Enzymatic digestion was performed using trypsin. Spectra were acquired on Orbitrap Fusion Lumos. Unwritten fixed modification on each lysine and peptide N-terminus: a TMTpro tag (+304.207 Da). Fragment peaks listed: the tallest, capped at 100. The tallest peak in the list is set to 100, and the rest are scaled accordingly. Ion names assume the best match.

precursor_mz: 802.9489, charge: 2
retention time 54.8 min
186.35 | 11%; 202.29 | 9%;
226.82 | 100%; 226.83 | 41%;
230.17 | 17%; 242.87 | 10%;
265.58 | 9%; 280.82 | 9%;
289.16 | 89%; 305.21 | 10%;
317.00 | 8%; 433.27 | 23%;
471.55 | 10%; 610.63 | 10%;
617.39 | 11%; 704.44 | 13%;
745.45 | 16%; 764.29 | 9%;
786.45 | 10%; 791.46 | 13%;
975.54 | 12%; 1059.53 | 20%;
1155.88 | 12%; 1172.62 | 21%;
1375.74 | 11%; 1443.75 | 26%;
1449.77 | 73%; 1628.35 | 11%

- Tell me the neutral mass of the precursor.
  Subtract 1.00728 from the m/z and multiply the result by 2: 1603.883 Da.

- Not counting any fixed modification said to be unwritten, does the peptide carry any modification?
  No reportable modification.

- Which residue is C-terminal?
  Arginine, R.

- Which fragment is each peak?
  y2 +NR at 289.16, y10 at 1059.53, y11 +L at 1172.62, b1 +Q at 433.27, b3 +LA at 617.39, b4 +S at 704.44, b5 +S at 791.46, b7 +PS at 975.54, cleaved tag at 305.21

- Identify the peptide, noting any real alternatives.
  QLASSPSIIDNR - 99%

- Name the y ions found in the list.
  y2, y10 and y11.

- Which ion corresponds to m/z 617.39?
  For m/z 617.39, the assignment is b3: the first 3 residues (QLA), charge 1+.

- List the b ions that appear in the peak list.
  b1, b3, b4, b5 and b7.